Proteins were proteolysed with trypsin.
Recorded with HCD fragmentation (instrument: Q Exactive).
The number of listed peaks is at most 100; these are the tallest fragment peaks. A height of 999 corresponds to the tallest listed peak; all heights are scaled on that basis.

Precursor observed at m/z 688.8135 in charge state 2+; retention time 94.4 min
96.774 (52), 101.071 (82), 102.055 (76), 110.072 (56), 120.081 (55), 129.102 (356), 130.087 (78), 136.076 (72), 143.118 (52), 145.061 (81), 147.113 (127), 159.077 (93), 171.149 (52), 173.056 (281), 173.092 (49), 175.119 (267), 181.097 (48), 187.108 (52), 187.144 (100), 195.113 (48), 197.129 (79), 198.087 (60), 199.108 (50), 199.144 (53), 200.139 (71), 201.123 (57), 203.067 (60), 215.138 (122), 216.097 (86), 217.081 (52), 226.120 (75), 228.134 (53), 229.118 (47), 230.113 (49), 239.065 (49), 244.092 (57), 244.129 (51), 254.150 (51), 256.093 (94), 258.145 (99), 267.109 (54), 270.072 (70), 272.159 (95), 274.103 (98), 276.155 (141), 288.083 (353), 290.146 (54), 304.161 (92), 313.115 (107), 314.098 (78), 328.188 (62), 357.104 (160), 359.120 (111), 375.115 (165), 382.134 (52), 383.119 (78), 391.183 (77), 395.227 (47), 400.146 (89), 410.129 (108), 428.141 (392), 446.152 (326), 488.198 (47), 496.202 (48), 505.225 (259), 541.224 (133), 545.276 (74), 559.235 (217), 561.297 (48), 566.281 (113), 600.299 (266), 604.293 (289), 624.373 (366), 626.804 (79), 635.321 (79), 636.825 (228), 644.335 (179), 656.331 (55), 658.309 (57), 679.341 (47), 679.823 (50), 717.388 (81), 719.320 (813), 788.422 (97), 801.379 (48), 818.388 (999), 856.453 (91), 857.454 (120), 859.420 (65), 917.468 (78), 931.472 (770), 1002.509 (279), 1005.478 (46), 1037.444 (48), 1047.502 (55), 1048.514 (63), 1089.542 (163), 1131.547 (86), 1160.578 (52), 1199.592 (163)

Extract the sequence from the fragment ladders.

Precursor record: m/z 688.8135 | charge 2+ | neutral mass 1375.612 Da.

y ladder (C-terminus first), start = water + proton (19.018):
y1 147.113: +128.095 = K
y3 391.183: +244.070 = a gap, perhaps D + E, or M(+15.99) + P
y4 505.225: +114.042 = N
y5 604.293: +99.068 = V
y6 719.320: +115.027 = D
y7 818.388: +99.068 = V
y8 931.472: +113.084 = L/I
y9 1002.509: +71.037 = A
y10 1089.542: +87.033 = S
Interval from the last y ion to the full peptide (MH+): 287.08 = an open gap

We read the b series from the N-terminus, starting from a proton (1.007):
b2 173.056: +172.049 = a gap, perhaps D + G
b3 288.083: +115.027 = D
b4 375.115: +87.032 = S
b5 446.152: +71.037 = A
b6 559.235: +113.083 = L/I
b7 658.309: +99.074 = V

Result: <gap 172.049>DSALVDVN<gap 244.070>K, incomplete where a mass is shown. L stands for leucine or isoleucine, which have the same mass.

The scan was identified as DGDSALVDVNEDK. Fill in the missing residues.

DG weighs 172.048, for the gap of 172.049.
ED weighs 244.070, for the gap of 244.070.
Whole peptide: calculated 1375.610 Da, measured 1375.612.

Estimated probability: 0.98
What each peak is: 102.055 = immonium E; 129.102 = y1-H2O+; 130.087 = y1-NH3+; 145.061 = a2+; 147.113 = y1+; 159.077 = int SA; 173.056 = b2+; 203.067 = int DS; 216.097 = int NE-CO; 244.092 = int NE; 244.129 = y2-H2O+; 254.150 = int SAL-H2O; 256.093 = int DSA-H2O; 270.072 = b3-H2O+; 272.159 = int SAL; 274.103 = int DSA; 288.083 = b3+; 328.188 = int LVD; 357.104 = b4-H2O+; 359.120 = int NED; 375.115 = b4+; 391.183 = y3+; 428.141 = b5-H2O+; 446.152 = b5+; 488.198 = y4-NH3+; 505.225 = y4+; 541.224 = b6-H2O+; 545.276 = y10++; 559.235 = b6+; 604.293 = y5+; 658.309 = b7+; 719.320 = y6+; 818.388 = y7+; 931.472 = y8+; 1002.509 = y9+; 1089.542 = y10+